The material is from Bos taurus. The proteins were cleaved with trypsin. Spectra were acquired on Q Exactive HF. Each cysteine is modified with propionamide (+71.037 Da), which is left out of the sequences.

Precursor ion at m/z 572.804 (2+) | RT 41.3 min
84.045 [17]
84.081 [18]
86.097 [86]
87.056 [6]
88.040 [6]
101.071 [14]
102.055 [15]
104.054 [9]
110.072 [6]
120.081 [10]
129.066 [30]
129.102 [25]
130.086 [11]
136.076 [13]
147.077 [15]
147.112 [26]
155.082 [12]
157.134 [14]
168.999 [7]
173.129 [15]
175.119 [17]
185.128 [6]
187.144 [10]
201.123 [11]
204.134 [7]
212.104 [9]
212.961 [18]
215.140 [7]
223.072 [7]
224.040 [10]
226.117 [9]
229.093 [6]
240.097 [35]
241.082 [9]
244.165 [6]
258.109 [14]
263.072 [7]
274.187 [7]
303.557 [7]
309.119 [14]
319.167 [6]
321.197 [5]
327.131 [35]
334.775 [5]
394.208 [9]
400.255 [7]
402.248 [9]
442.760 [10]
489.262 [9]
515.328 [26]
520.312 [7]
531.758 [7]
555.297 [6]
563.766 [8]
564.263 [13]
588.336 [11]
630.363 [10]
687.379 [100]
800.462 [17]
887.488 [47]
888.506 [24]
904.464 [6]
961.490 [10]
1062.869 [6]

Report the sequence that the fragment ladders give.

Precursor: m/z 572.804; charge: 2+; neutral mass: 1143.593 Da.

y ladder, starting at 19.018 for water plus a proton, read from the C-terminus:
y1 175.119: +156.101 = R
y2 274.187: +99.068 = V
y3 402.248: +128.061 = Q
y4 515.328: +113.080 = L/I
y5 630.363: +115.035 = D
y6 687.379: +57.016 = G
y7 800.462: +113.083 = L/I
y8 887.488: +87.026 = S
Last y -> MH+ (whole peptide): 257.11 = possibly A + W, or E + Q

Result: [257.11 Da]SLGDLQVR, incomplete where a mass is shown. Leu and Ile weigh the same, so both are written L.

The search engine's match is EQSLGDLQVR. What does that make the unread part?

257.11 = EQ (calculated 257.101)
The peptide's calculated mass is 1143.588 Da.

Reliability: secure
Peak labels: 84.045 imm(E-H2O); 86.097 imm(L/I); 88.040 imm(D); 101.071 imm(Q); 102.055 a1; 173.129 int. SL-CO; 175.119 y1; 201.123 int. SL; 240.097 b2-H2O; 241.082 b2-NH3; 258.109 b2; 274.187 y2; 327.131 b3-H2O; 402.248 y3; 515.328 y4; 630.363 y5; 687.379 y6; 800.462 y7; 887.488 y8